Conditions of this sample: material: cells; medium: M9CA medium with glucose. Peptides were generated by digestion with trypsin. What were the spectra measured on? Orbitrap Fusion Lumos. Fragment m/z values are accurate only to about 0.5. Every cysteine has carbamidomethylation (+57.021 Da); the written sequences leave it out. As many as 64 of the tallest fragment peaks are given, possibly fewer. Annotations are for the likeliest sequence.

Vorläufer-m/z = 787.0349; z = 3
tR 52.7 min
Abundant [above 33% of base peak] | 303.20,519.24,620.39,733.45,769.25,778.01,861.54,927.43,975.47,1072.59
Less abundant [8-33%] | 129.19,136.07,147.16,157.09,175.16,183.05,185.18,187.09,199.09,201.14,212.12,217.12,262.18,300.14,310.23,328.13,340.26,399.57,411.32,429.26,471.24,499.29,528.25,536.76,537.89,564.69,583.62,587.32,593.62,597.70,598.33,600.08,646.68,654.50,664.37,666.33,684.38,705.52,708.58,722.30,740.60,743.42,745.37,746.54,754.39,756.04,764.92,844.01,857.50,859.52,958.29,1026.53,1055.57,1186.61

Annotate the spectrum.
m/z 175.16: y1 +R
m/z 303.20: y2 +Q
m/z 519.24: y4 +SE
m/z 620.39: y5 +T
m/z 733.45: y6 +L
m/z 861.54: y7 +Q
m/z 975.47: y8 +N
m/z 1072.59: y9 +P
m/z 536.76: y9^2
m/z 1186.61: y10 +N
m/z 199.09: b2 +TP
m/z 300.14: b3 +T
m/z 429.26: b4 +E
m/z 684.38: b7 +PSA
m/z 927.43: b10 +GGE
m/z 1026.53: b11 +V
m/z 587.32: b12^2 +M[Oxidation]
m/z 1055.57: y9-17
m/z 411.32: b4-18
m/z 666.33: b7-18

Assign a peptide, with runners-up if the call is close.
TPTEPSAGGEVM[Oxidation]NPNQLTSEQR 99%